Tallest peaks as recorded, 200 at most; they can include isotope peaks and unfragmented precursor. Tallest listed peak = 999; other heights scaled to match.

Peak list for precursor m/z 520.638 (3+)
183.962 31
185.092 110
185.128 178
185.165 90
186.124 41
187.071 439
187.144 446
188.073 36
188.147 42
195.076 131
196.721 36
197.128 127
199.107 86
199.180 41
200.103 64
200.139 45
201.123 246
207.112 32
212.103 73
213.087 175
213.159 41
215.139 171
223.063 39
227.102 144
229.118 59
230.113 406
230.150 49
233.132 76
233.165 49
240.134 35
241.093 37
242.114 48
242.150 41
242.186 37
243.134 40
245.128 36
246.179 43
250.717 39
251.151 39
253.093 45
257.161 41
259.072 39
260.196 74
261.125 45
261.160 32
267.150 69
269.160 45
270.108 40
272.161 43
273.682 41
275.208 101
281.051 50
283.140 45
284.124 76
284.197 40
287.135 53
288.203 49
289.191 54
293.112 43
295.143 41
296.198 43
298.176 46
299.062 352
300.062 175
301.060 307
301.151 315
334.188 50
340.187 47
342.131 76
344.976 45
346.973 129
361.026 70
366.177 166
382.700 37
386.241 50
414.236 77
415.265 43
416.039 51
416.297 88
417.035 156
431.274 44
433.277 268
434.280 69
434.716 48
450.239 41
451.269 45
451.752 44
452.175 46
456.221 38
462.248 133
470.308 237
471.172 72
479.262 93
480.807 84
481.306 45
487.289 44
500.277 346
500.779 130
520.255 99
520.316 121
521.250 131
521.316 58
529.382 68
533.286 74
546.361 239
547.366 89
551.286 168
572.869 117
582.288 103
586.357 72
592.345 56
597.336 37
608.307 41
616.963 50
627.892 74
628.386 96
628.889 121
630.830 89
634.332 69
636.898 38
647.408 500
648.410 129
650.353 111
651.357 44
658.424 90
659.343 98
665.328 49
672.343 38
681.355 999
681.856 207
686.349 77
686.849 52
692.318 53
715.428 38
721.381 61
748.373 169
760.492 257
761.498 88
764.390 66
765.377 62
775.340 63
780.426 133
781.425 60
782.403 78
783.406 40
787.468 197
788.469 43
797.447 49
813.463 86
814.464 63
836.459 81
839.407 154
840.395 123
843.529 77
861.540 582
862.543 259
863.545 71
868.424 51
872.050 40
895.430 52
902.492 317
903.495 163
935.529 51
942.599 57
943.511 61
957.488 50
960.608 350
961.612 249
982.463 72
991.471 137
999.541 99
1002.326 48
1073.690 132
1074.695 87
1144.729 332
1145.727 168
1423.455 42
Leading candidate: GETQALVTLTLGTKK - firm
Mods: none
Monoisotopic mass: 1558.8930 Da
Explained intensity: 37%
Measured neutral mass: 1558.892 Da
Order taken from the database: G1-E2, G12-T13
Fragment ions: 187.071 b2, 188.073 b2 M+1, 270.108 b3-H2O, 272.161 int. TLG, 273.682 y5 2+, 275.208 y2, 283.140 int. TQA-H2O, 284.197 int. ALV, 301.151 int. TQA, 414.236 int. TQAL, 415.265 y4-H2O, 431.274 y8 2+, 433.277 y4, 434.280 y4 M+1, 480.807 y9 2+, 481.306 y9 2+ M+1, 546.361 y5, 547.366 y5 M+1, 572.869 y11 2+, 582.288 b6-H2O, 627.892 y12-H2O 2+, 628.386 y12-NH3 2+, 628.889 y12-NH3 2+ M+1, 636.898 y12 2+, 647.408 y6, 648.410 y6 M+1, 681.355 b7-H2O, 760.492 y7, 761.498 y7 M+1, 782.403 b8-H2O, 783.406 b8-H2O M+1, 843.529 y8-H2O, 861.540 y8, 862.543 y8 M+1, 863.545 y8 M+2, 942.599 y9-H2O, 960.608 y9, 961.612 y9 M+1, 1073.690 y10, 1074.695 y10 M+1, 1144.729 y11, 1145.727 y11 M+1
Apparently also in the isolation window: IDHIIEM[+15.9949]NVPDEEIIKR, charge 4, m/z 520.77; its peaks: 229.118 b2, 366.177 b3, 416.297 y3, 479.262 b4, 529.382 y4, 592.345 b5, 658.424 y5, 787.468 y6, 868.424 b7, 902.492 y7, 982.463 b8, 999.541 y8

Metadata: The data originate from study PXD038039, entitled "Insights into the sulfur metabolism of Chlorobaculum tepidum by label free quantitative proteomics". The sample material stems from Chlorobaculum tepidum TLS. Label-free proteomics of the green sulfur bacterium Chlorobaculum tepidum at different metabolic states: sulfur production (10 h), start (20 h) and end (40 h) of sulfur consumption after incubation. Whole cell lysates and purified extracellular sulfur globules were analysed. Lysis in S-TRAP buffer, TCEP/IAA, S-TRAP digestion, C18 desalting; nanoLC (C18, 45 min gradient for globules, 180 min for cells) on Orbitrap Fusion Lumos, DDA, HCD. Conditions of this sample: material: whole cell lysate; time: 20 hours post incubation. Protease used: trypsin. Fragmentation was carried out by HCD.